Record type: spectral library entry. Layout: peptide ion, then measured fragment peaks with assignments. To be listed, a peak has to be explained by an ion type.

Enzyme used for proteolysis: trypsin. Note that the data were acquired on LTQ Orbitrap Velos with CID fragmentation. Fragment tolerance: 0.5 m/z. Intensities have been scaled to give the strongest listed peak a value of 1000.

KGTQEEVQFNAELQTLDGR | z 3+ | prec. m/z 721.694
(1048.56,121) (b9 M+1)
(1047.56,146) (b9)
(1002.63,119) (y9)
(966.74,474) (b17(2+))
(931.54,293) (y8)
(909.24,774) (b16(2+))
(900.33,656) (b8 or b16-18(2+))
(852.73,495) (b15(2+))
(802.28,1000) (b14(2+) or y7)
(772.54,142) (b7)
(738.16,378) (b13(2+))
(696.44,116) (y12(2+))
(689.41,485) (y6)
(681.48,822) (b12(2+))
(671.35,319) (y6-18)
(632.50,121) (y11(2+))
(617.00,578) (b11(2+))
(562.39,107) (y5 M+1)
(561.34,502) (y5)
(460.30,289) (y4)
(347.21,259) (y3)
(232.07,109) (y2)
Conf.: 99%

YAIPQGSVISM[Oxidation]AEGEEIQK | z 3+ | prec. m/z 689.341
(1163.68,43) (b11)
(1137.53,34) (y10)
(1050.54,32) (y9)
(1017.50,58) (b10 M+1)
(1016.41,128) (b10)
(960.74,167) (b18(2+))
(930.56,69) (b9 M+1)
(929.52,215) (b9)
(916.73,54) (y17(2+))
(904.49,44) (y8 M+1)
(903.43,112) (y8)
(896.63,133) (b17(2+))
(860.13,1000) (y16(2+))
(840.06,90) (b16(2+))
(833.50,61) (y7 M+1)
(832.38,215) (y7)
(817.47,53) (b8 M+1)
(816.42,134) (b8)
(747.47,67) (y14(2+))
(718.41,50) (b7 M+1)
(717.40,113) (b7)
(704.36,80) (y6 M+1)
(703.34,287) (y6)
(699.39,28) (b7-18)
(675.54,336) (y12(2+))
(647.39,27) (y5 M+1)
(646.36,53) (y5)
(625.93,157) (y11(2+))
(582.51,71) (b11(2+))
(573.35,145) (b5 or b11-18(2+))
(569.39,199) (y10(2+))
(525.64,28) (y9(2+))
(388.30,31) (y3)
(348.16,107) (b3)
(234.97,70) (b2)
Conf.: 99%

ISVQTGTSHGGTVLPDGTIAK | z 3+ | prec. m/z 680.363
(1338.67,69) (b14)
(1225.70,64) (b13)
(963.70,155) (y20(2+))
(920.22,311) (y19(2+))
(913.65,102) (y9)
(911.61,130) (b9 or b19(2+))
(870.66,332) (y18(2+))
(815.53,71) (y8 M+1)
(814.48,185) (y8)
(806.65,300) (y17(2+))
(797.58,189) (y8-17 or y17-18(2+))
(756.03,246) (y16(2+))
(702.45,326) (y7 M+1)
(701.41,1000) (y7)
(670.03,467) (b14(2+))
(661.09,727) (b14-18(2+))
(613.61,495) (b13(2+))
(604.50,455) (y6)
(563.99,83) (b12(2+))
(489.35,75) (y5)
(407.81,74) (y8(2+))
(351.31,180) (y7(2+))
Conf.: 99%